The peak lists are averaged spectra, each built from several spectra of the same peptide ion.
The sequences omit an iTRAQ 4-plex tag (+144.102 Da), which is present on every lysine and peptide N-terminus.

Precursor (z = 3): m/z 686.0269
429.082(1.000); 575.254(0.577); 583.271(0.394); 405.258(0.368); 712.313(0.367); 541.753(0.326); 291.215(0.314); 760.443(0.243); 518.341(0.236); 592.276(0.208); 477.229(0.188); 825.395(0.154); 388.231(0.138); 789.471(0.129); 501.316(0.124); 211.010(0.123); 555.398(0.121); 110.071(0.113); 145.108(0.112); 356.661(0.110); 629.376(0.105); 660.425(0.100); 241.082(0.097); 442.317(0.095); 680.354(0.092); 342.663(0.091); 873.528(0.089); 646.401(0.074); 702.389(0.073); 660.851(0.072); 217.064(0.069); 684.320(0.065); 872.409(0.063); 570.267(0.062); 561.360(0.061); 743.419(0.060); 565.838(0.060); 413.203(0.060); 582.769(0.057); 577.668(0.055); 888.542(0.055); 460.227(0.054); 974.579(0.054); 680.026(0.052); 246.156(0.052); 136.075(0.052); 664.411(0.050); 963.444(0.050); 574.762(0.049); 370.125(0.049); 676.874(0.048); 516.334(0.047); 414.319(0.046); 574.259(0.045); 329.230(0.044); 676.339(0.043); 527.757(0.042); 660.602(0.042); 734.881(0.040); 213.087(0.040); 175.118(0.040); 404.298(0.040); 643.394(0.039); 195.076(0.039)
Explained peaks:
y1+ +K 291.215
y2+ +N 405.258
y3+ +I 518.341
y4+ +Q 646.401
y5+ +N 760.443
y6+ +I 873.528
y7+ +T 974.579
b3+ +SNN 460.227
b4+ +D 575.254
b5+ +H 712.313
b5++ 356.661
b6+ +I 825.395
b6++ 413.203
b7++ +Q 477.229
b8++ +E 541.753
b9++ +T 592.276
y2-NH3+ 388.231
y3-NH3+ 501.316
y4-NH3+ 629.376
y5-NH3+ 743.419
b9-H2O++ 583.271
a5+ 684.320
p-H2O+++ 680.026
p-NH3+++ 680.354
imm(H) 110.071
tag ion 145.108
Peptide: SNNDHIQETINQINK [confident, 99%]
Monoisotopic mass: 2055.0589 Da
Intensity explained: 59%
Bonds covered: 12 of 14
Residues whose order the peaks leave open: S1-N3

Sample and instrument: The material is from Plasmodium falciparum. How were the ions fragmented? By HCD.